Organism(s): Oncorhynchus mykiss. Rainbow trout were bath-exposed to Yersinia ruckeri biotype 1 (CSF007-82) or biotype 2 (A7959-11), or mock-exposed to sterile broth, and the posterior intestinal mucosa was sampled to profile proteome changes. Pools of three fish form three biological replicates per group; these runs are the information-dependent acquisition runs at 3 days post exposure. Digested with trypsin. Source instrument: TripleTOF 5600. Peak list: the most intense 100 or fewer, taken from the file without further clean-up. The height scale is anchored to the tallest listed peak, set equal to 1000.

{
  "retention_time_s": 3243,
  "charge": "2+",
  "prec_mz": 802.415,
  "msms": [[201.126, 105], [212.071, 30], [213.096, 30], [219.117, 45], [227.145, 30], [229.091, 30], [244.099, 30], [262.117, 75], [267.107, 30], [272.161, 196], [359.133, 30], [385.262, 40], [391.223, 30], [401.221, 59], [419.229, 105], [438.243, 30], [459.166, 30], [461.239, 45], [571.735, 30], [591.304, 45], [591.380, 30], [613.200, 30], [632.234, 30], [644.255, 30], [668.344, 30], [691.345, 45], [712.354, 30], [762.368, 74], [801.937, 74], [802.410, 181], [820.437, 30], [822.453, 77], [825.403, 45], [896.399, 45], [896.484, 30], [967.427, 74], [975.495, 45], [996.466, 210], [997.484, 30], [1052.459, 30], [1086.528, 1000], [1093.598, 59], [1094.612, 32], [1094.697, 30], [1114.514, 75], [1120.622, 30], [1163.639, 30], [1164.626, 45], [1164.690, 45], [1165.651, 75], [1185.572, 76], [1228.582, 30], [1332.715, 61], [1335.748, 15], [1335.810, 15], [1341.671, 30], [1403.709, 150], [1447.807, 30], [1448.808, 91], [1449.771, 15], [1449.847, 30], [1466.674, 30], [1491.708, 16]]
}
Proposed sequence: TVAFVPNLAYHESR - 90%
Modifications: none; Theoretical neutral mass: 1602.8154 Da; Share of listed intensity explained: 42%; Cleavages seen: 5 of 13; Precursor neutral mass: 1602.815 Da; Residues the ladder does not order: T1-V2, P6-L8, A9-R14
Assignments:
ion	m/z
b2	201.126
internal HE	267.107
b3	272.161
b4-H2O	401.221
b4	419.229
b7-NH3	712.354
y6	762.368
b9-NH3	896.484
y9	1086.528
y12	1403.709